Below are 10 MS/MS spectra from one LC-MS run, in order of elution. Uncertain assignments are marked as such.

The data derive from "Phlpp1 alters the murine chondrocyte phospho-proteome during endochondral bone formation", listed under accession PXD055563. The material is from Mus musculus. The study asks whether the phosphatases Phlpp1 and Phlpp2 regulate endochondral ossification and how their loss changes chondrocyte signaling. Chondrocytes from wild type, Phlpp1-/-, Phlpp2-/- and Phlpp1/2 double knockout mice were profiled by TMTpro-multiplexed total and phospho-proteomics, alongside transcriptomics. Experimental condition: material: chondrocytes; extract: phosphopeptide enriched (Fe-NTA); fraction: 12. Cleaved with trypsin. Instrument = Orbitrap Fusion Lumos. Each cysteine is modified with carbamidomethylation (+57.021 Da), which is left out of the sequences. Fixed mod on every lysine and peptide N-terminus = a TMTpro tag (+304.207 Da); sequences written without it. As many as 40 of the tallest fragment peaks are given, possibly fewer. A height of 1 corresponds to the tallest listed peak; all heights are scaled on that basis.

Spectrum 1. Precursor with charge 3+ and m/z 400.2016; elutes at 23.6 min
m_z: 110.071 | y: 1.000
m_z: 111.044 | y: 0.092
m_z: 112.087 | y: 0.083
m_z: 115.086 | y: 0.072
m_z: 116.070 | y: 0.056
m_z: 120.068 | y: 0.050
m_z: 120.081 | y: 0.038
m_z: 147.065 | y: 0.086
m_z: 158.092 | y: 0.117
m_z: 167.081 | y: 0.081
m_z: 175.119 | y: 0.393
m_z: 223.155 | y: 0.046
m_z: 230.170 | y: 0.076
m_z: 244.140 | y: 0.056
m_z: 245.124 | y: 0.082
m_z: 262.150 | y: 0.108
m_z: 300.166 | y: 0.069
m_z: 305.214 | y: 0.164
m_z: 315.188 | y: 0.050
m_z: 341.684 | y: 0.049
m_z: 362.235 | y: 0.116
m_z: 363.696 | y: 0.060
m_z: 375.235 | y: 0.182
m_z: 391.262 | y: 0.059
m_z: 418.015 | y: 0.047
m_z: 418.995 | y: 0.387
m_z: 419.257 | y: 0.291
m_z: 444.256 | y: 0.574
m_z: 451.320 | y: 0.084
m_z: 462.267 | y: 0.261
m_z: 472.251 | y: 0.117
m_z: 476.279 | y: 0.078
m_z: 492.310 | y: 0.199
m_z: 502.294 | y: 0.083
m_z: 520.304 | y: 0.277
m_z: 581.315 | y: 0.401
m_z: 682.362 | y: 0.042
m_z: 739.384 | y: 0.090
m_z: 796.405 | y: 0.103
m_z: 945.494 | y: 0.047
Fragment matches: y1 +R = 175.119; y2 +S = 262.150; y3 +L = 375.235; b1 +G = 362.235; b2 +G = 419.257; b3 +T = 520.304; y1-NH3 = 158.092; y2-H2O = 244.140; y2-NH3 = 245.124; y4-H3PO4 = 444.256; y5-H3PO4 = 581.315; y6-H3PO4 = 682.362; y6-H3PO4++ = 341.684; y7-H3PO4 = 739.384; b3-H2O = 502.294; b5-H3PO4++ = 363.696; a2 = 391.262; a3 = 492.310; Imm-H = 110.071; Imm-R-NH3 = 112.087; cleaved tag = 305.214
Rank 1: GGTHS(ph)LSR - 95%
Intensity explained: 71%
Order not fixed by the main ion series: H4-S5

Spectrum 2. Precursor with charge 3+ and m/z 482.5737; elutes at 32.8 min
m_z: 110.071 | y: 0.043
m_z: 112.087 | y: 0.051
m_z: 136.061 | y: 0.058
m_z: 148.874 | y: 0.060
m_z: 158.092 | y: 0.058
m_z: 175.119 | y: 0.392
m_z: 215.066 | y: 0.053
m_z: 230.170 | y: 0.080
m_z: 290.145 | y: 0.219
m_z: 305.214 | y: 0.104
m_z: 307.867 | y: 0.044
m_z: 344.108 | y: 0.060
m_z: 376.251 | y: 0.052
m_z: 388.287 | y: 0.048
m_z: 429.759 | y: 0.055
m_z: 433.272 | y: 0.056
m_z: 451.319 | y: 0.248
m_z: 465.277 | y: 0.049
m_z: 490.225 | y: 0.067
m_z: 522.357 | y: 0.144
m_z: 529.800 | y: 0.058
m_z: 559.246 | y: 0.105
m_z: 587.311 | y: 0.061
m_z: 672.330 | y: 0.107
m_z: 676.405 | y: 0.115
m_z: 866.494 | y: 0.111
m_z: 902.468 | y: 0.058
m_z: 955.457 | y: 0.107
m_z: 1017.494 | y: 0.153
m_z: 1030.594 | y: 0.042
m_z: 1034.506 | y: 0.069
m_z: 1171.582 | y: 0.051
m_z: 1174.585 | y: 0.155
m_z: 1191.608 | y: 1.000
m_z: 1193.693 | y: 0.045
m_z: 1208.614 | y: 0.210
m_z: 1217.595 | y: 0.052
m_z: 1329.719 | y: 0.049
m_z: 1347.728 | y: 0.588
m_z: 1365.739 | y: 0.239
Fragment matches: y1 +R = 175.119; y2 +D = 290.145; y4 +AE = 490.225; b1 +A = 376.251; b2 +G = 433.272; b4 +SR = 676.405; y1-NH3 = 158.092; y5-H3PO4 = 559.246; y6-H3PO4 = 672.330; b6-H3PO4++ = 429.759; b7-H3PO4++ = 465.277; b8-H3PO4++ = 529.800; b9-H3PO4++ = 587.311; Imm-R-NH3 = 112.087; cleaved tag = 305.214
Rank 1: AGSRLS(ph)AEDR - 99%
Intensity explained: 29%
Order not fixed by the main ion series: S3-R4, L5-S6, A7-E8

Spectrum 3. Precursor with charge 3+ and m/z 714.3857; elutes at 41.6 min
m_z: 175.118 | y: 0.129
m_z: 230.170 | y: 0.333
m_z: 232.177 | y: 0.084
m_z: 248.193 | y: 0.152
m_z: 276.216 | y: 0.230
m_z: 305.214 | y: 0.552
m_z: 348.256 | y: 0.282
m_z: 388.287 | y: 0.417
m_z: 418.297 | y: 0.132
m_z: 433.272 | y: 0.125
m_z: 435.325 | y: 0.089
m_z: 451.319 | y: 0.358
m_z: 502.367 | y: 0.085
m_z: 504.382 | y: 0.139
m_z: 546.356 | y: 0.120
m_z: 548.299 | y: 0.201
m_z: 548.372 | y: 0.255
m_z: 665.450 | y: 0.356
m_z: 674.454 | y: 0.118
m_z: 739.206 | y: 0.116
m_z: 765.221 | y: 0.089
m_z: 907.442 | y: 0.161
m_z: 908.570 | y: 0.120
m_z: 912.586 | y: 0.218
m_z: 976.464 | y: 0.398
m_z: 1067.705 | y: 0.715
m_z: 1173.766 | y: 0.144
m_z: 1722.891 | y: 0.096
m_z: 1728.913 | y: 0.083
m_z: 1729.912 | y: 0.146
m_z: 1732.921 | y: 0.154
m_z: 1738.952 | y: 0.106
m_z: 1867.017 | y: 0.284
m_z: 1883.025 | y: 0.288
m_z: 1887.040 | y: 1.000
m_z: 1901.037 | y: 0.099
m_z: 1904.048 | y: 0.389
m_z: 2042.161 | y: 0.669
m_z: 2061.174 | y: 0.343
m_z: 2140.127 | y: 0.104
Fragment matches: y1 +K = 451.319; y4 +PSK = 1067.705; b1 +Q = 433.272; b2 +D = 548.299; b6 = 907.442; b7-H3PO4 = 976.464; cleaved tag = 305.214
Rank 1: QDGTSNS(ph)PSKK - 90% or QDGTS(ph)NSPSKK - 5%
Intensity explained: 25%
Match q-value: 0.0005
Order not fixed by the main ion series: G3-N6, P8-K10

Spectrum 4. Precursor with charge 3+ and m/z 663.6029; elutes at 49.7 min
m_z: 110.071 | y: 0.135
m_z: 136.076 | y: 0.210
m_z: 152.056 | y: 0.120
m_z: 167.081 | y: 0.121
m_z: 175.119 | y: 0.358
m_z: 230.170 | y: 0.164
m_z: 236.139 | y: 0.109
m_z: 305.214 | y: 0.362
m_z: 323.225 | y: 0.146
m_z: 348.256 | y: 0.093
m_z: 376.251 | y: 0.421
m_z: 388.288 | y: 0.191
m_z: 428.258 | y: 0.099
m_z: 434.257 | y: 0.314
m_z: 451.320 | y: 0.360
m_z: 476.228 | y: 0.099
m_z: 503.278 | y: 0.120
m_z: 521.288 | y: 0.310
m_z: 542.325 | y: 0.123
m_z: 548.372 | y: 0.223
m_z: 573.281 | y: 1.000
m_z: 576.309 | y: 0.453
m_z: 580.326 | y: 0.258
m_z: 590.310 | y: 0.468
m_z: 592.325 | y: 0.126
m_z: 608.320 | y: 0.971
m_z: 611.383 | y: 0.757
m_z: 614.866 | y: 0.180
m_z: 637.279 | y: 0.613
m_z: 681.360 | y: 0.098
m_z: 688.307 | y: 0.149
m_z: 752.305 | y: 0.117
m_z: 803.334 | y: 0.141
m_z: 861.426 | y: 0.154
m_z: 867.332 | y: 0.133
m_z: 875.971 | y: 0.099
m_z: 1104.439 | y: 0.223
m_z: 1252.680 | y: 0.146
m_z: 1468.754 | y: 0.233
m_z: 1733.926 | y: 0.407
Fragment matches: y1 +R = 175.119; y5 = 637.279; y6 +D = 752.305; y7 +D = 867.332; b1 +E = 434.257; b2 +S = 521.288; b3 +S = 608.320; y4-CH4SO = 476.228; y5-CH4SO = 573.281; y6-CH4SO = 688.307; y7-CH4SO = 803.334; b2-H2O = 503.278; b3-H2O = 590.310; b6-H3PO4 = 861.426; a3 = 580.326; Imm-Y = 136.076; cleaved tag = 305.214
Rank 1: ESSPS(ph)SYDDPSM(ox)MR - 35% or ESSPSS(ph)YDDPSM(ox)MR - 25% or ESSPSS(ph)YDDPSMM(ox)R - 25% or ESSPSSY(ph)DDPSM(ox)MR - 15%

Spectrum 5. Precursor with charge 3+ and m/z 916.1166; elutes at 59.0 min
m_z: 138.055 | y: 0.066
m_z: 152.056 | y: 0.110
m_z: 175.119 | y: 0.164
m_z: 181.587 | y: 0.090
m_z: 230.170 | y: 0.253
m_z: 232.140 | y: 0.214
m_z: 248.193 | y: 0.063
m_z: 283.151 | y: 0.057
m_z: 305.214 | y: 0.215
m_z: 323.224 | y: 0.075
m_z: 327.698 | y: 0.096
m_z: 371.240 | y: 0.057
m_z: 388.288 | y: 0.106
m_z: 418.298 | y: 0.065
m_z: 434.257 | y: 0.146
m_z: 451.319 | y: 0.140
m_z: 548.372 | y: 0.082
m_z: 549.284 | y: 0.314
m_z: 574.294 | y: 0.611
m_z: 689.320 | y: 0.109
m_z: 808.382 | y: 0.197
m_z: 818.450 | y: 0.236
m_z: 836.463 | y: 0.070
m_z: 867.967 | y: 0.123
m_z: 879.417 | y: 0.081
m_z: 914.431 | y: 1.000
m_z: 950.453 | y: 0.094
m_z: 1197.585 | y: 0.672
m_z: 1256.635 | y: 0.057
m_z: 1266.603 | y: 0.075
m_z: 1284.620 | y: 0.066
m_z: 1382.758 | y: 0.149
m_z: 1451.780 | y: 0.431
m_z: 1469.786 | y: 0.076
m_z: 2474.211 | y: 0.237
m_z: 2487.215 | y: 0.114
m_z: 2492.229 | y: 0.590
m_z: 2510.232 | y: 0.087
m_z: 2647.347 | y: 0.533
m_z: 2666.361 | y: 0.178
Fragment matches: y1 +R = 175.119; y2 +G = 232.140; y6 = 574.294; y7 +D = 689.320; y9 +PQ = 914.431; y12 +PSV = 1197.585; b1 +E = 434.257; b2 +D = 549.284; b4 +MQ = 808.382; b5 +A = 879.417; b6 +A = 950.453; b7 +K = 1382.758; y13-H3PO4 = 1266.603; b8-H3PO4 = 1451.780; b11-H3PO4++ = 867.967; cleaved tag = 305.214
Rank 1: EDMQAAKS(ph)PSVPQDAAAEGR - 95% or EDMQAAKSPS(ph)VPQDAAAEGR - 5%
Intensity explained: 57%
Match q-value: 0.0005
Order not fixed by the main ion series: M3-Q4, P9-V11, P12-Q13, A15-E18

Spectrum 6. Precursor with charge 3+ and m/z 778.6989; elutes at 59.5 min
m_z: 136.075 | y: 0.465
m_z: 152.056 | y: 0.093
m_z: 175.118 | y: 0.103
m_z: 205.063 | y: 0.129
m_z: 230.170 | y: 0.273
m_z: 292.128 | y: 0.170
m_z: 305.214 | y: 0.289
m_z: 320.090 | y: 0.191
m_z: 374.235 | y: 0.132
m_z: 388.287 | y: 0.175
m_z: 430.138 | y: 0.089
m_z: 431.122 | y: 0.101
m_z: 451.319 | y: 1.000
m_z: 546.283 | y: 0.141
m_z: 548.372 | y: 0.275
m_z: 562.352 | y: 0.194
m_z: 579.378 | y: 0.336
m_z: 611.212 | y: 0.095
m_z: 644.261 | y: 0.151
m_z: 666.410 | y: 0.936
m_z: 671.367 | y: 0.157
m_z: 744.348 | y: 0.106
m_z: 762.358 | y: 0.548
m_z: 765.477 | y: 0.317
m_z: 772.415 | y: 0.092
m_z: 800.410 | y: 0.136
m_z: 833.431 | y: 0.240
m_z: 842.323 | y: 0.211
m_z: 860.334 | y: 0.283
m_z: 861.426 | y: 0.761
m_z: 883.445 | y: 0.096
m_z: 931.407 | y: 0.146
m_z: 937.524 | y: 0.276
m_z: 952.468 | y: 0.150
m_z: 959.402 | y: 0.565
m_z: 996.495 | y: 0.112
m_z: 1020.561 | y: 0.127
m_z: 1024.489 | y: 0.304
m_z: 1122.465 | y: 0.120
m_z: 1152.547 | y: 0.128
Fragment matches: y1 +K = 451.319; y2 +Q = 579.378; y3 +S = 666.410; y4 +V = 765.477; y6 +GD = 937.524; b3 +S(ph)GD = 644.261; b5 +SE = 860.334; b6 +V = 959.402; b7 +Y = 1122.465; y2-NH3 = 562.352; y4-H2O++ = 374.235; y7-CH4SO = 1020.561; b3-H3PO4 = 546.283; b5-H3PO4 = 762.358; b5-H2O = 842.323; b6-H3PO4 = 861.426; b7-H3PO4 = 1024.489; b8-H3PO4 = 1152.547; a6 = 931.407; internal M(ox)G = 205.063; internal YQ = 292.128; internal M(ox)GD = 320.090; Imm-Y = 136.075; cleaved tag = 305.214
Rank 1: S(ph)GDSEVYQM(ox)GDVSQK - 99%
Intensity explained: 78%
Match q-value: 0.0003
Order not fixed by the main ion series: S1-D3, S4-E5, Q8-M9, G10-D11

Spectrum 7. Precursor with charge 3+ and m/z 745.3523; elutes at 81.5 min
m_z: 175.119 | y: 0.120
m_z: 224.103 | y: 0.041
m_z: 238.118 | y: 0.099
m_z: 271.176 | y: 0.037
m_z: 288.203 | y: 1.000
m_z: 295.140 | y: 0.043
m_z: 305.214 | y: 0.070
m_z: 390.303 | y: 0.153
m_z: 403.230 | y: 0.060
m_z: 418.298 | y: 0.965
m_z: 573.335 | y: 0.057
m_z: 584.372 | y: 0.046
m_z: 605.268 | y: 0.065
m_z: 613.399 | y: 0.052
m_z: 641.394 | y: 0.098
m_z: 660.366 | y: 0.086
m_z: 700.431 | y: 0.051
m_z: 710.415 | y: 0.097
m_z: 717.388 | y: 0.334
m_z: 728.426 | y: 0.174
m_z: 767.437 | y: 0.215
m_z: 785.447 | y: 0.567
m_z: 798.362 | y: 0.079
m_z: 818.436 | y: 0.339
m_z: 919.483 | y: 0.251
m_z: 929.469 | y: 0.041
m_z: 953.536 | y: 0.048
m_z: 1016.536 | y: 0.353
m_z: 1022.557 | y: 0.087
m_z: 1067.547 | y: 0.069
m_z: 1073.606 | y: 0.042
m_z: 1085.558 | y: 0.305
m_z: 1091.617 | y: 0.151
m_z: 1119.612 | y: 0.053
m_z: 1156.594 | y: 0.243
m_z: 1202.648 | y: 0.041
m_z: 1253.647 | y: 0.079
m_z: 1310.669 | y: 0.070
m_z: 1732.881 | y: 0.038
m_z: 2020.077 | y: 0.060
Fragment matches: y1 +R = 175.119; y2 +I = 288.203; y3 +D = 403.230; y5 +AV = 573.335; y6 +S = 660.366; y7 +G = 717.388; y8 +T = 818.436; y9 +T = 919.483; y10 +P = 1016.536; b1 +L = 418.298; y2-NH3 = 271.176; y11-H3PO4 = 1085.558; y12-H3PO4 = 1156.594; y13-H3PO4 = 1253.647; y14-H3PO4 = 1310.669; b3-H2O = 584.372; b4-H2O = 641.394; b5-H3PO4 = 728.426; b6-H3PO4 = 785.447; b8-H3PO4 = 953.536; a1 = 390.303; cleaved tag = 305.214
Rank 1: LPSGS(ph)GPAS(ph)PTTGSAVDIR - 50% or LPS(ph)GSGPAS(ph)PTTGSAVDIR - 45%

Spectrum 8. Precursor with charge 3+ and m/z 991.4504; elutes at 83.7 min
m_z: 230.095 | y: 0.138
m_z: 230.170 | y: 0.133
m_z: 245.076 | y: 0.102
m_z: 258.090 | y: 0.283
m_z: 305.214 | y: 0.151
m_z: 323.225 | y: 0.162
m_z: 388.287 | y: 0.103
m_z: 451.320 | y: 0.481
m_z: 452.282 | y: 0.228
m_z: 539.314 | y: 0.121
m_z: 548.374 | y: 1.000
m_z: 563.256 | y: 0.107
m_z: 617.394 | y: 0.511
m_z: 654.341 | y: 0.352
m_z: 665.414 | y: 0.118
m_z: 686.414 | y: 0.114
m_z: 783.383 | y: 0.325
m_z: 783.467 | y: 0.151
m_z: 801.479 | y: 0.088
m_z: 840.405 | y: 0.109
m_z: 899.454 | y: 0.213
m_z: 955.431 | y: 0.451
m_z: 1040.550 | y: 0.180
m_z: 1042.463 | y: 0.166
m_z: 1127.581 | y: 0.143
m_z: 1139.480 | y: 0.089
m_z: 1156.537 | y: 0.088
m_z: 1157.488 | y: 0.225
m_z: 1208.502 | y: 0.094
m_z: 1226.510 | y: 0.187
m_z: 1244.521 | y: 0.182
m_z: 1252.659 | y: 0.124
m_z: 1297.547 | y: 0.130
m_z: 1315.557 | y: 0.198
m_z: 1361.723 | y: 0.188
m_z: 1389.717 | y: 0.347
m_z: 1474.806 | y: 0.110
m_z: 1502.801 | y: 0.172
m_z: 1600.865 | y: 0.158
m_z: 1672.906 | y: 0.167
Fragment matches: y1 +K = 451.320; y2 +P = 548.374; y5 +PSS(ph) = 899.454; y7 +PC = 1156.537; b1 +F = 452.282; b2 +S = 539.314; b3 +D = 654.341; b4 +E = 783.383; b5 +G = 840.405; b6 +D = 955.431; b7 +S = 1042.463; b8 +D = 1157.488; b9 +S = 1244.521; b10 +A = 1315.557; y3-H3PO4 = 617.394; y5-H3PO4 = 801.479; y20-H2O++ = 1208.502; b8-H2O = 1139.480; b9-H2O = 1226.510; b10-H2O = 1297.547; internal PC-CO = 230.095; internal DE = 245.076; internal PC = 258.090; cleaved tag = 305.214
Rank 1: FSDEGDSDSALDSVSPCPSS(ph)PK - 98%
Intensity explained: 70%
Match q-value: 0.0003
Order not fixed by the main ion series: L11-S15, P16-C17, P18-S20

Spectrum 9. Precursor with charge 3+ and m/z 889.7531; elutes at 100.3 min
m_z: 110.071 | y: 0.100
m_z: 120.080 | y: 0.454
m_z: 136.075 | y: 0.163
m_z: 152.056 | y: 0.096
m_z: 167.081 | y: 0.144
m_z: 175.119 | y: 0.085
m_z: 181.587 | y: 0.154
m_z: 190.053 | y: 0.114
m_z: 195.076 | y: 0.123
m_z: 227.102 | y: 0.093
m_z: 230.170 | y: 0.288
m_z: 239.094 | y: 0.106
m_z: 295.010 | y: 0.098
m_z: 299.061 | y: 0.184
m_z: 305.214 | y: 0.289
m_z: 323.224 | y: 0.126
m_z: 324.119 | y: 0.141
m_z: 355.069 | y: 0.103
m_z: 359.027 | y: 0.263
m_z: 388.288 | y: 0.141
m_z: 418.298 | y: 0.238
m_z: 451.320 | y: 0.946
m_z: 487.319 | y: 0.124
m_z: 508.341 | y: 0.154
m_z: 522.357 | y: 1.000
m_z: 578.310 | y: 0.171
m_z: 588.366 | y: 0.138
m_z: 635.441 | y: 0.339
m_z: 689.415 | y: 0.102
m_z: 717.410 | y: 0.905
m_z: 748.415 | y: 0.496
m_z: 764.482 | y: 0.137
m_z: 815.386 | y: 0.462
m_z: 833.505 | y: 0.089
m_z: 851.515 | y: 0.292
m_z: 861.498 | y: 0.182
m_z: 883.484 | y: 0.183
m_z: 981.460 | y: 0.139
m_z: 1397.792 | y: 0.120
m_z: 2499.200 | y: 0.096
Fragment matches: y1 +K = 451.320; y2 +A = 522.357; y3 +I = 635.441; y4 +E = 764.482; y5 +S = 851.515; b1 +L = 418.298; b4 +S(ph)TE = 815.386; y5-H2O = 833.505; b2-H3PO4 = 487.319; b3-H3PO4 = 588.366; b4-H3PO4 = 717.410; b6-H3PO4 = 981.460; internal EP = 227.102; Imm-F = 120.080; Imm-Y = 136.075; cleaved tag = 305.214
Rank 1: LS(ph)TEPS(ph)PEFSNYSEIAK - 75% or LST(ph)EPS(ph)PEFSNYSEIAK - 15% or LS(ph)TEPSPEFS(ph)NYSEIAK - 5%

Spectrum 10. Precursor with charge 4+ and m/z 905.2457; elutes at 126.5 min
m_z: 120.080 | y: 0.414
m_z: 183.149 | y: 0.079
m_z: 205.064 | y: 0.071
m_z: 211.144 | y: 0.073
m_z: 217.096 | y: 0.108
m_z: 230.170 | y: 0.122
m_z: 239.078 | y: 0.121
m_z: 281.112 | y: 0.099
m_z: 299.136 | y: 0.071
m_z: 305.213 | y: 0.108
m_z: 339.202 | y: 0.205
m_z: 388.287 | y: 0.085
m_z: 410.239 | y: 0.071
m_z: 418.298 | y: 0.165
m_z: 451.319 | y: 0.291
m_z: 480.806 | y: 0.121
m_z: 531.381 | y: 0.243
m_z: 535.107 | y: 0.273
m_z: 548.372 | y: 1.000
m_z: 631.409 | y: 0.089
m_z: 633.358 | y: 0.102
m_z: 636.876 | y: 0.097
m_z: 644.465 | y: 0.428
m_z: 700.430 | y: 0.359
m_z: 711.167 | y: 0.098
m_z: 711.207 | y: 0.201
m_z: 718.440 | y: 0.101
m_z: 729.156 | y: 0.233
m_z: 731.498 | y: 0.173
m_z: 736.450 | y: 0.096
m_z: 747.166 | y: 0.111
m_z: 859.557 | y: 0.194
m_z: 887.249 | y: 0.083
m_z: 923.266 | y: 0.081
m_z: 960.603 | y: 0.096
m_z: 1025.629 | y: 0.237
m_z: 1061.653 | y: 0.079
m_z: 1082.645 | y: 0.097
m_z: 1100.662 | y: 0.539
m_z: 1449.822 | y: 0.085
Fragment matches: y1 +K = 451.319; y2 +P = 548.372; b1 +I = 418.298; b2 +L = 531.381; b3 +L = 644.465; b4 +S = 731.498; b5 +Q = 859.557; b6 +T = 960.603; b7 +T = 1061.653; b11 = 1449.822; y3-H3PO4 = 631.409; y4-H3PO4 = 718.440; b8-H2O = 1100.662; internal IP-CO = 183.149; internal GM(ox) = 205.064; internal IP = 211.144; internal PLQ = 339.202; internal PLQA = 410.239; cleaved tag = 305.213
Rank 1: ILLSQTTGM(ox)AIPLQASSLDDISLLST(ph)PK - 50% or ILLSQTTGM(ox)AIPLQASSLDDIS(ph)LLSTPK - 15% or ILLSQTTGM(ox)AIPLQAS(ph)SLDDISLLSTPK - 10% or ILLSQTTGM(ox)AIPLQASS(ph)LDDISLLSTPK - 10%